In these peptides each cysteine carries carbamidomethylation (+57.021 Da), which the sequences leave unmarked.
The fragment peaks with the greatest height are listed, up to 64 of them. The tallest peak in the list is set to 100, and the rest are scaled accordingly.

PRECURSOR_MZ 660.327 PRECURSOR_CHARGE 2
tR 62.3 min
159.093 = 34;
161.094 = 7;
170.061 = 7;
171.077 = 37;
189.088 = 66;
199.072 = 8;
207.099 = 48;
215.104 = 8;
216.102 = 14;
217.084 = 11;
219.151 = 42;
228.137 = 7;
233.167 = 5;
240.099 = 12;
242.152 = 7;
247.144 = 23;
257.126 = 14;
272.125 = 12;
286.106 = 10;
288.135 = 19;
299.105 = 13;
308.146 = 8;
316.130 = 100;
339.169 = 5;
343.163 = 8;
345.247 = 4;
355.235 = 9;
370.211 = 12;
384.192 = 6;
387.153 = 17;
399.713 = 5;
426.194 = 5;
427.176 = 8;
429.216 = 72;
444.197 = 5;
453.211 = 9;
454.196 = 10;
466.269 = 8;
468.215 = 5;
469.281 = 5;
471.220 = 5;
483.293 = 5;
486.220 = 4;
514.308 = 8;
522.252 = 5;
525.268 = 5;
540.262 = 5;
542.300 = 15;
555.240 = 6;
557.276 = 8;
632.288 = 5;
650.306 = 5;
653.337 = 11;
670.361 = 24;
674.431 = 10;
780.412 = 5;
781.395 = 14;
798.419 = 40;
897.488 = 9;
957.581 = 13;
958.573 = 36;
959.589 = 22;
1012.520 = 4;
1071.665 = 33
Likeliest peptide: WELLQQVDTST (confident, 99%)
Formula: C58H90N14O21; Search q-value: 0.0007; Neutral mass: 1318.639 Da; Cleavage: one end was not made by the enzyme
Marked peaks: 159.093 W immonium, 189.088 y2-18, 199.072 int. DT-18, 207.099 y2, 215.104 int. VD, 217.084 int. DT, 228.137 int. QV, 242.152 int. LQ, 257.126 int. QQ, 288.135 a2, 308.146 y3, 316.130 b2, 343.163 int. QVD, 355.235 int. LLQ, 370.211 int. LQQ, 429.216 b3, 469.281 int. LQQV, 471.220 int. QQVD, 483.293 int. LLQQ, 514.308 a4, 542.300 b4, 632.288 y6-18, 650.306 y6, 653.337 b5-17, 670.361 b5, 780.412 b6-18, 781.395 b6-17, 798.419 b6, 897.488 b7, 1012.520 b8

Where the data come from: The material is from Homo sapiens. Experimental condition: material: laser-microdissected glomeruli (FFPE kidney biopsy); clinical group: dense deposit disease. Proteins were proteolysed with trypsin.